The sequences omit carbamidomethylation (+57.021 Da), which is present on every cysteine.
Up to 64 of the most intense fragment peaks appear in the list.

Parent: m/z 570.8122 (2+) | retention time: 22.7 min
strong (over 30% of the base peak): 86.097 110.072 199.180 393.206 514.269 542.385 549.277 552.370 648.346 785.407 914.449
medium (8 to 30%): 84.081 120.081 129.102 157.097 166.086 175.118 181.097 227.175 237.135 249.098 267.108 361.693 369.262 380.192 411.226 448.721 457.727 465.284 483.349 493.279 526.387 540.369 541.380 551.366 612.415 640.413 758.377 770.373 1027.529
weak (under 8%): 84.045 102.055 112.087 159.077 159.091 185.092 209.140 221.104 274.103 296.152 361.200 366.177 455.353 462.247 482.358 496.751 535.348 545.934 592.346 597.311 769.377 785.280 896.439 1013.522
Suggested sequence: ILEHVSTWR 99%
Modified residues: none
Chemical formula: C52H81N15O14
Calculated mass: 1139.6087 Da
Precursor mass error: +1.0 ppm
Bond coverage: 8 of 8
Protein match: COMM domain-containing protein 9 (COMMD9, Q9P000)
Protein positions: 102-110
Organism: Homo sapiens
Fragment matches: 86.10: Imm-L/I | 648.35: y5 | 549.28: y4 | 393.21: y6^2+ | 914.45: y7 | 199.18: a2 | 110.07: Imm-H | 785.41: y6 | 514.27: y8^2+ | 227.18: b2 | 448.72: y7-H2O^2+ | 457.73: y7^2+ | 175.12: y1 | 267.11: internal EH | 249.10: internal EH-H2O | 493.28: b4 | 465.28: a4 | 380.19: internal LEH | 1027.53: y8 | 237.14: internal HV | 462.25: y3 | 592.35: b5 | 896.44: y7-H2O | 102.06: Imm-E | 366.18: internal EHV | 112.09: Imm-R-NH3 | 159.09: Imm-W | 209.14: internal HV-CO | 361.20: y2 | 84.05: Imm-E-H2O

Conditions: The sample under study is from Homo sapiens. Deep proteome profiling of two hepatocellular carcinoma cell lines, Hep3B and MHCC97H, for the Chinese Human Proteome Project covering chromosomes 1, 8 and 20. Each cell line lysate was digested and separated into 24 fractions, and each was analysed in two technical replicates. Experimental condition: run type: fraction series; strain: MHCC97H; material: cells; health: hepatocellular carcinoma; method: Q Exactive, data-dependent LC-MS/MS; fraction: fraction 14. Fragmentation by HCD.